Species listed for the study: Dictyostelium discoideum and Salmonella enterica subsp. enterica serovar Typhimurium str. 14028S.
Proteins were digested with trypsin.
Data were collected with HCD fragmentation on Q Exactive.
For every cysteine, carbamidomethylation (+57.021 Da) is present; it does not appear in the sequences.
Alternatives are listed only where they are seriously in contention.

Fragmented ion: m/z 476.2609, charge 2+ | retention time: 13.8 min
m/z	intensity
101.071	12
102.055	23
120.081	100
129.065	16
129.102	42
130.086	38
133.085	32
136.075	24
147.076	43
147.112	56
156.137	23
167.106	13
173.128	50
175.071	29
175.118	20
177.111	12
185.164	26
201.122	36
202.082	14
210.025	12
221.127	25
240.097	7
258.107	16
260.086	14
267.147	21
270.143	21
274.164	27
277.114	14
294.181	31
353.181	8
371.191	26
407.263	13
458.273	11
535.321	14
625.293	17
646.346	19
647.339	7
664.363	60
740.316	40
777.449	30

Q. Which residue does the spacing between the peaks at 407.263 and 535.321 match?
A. Difference 128.058, in line with glutamine (Q) (residue mass 128.059).

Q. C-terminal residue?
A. That is lysine (K).

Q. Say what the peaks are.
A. immonium Q 101.071; immonium E 102.055; immonium F 120.081; y1-H2O 129.102; y1-NH3 130.086; a2 147.076; y1 147.112; int SI-CO 173.128; b2 175.071; int SI 201.122; int EQ-H2O 240.097; int EQ 258.107; b3-H2O 270.143; y2 294.181; int IEQ-H2O 353.181; int IEQ 371.191; y3 407.263; y4 535.321; y5-H2O 646.346; y5-NH3 647.339; y5 664.363; y6 777.449

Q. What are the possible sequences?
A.
1. SSIEQLFK: almost certain

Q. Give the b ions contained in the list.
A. b2.

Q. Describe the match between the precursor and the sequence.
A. The computed m/z is 476.2609; the error is therefore -0.1 ppm.

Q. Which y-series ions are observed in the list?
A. y1, y2, y3, y4, y5 and y6.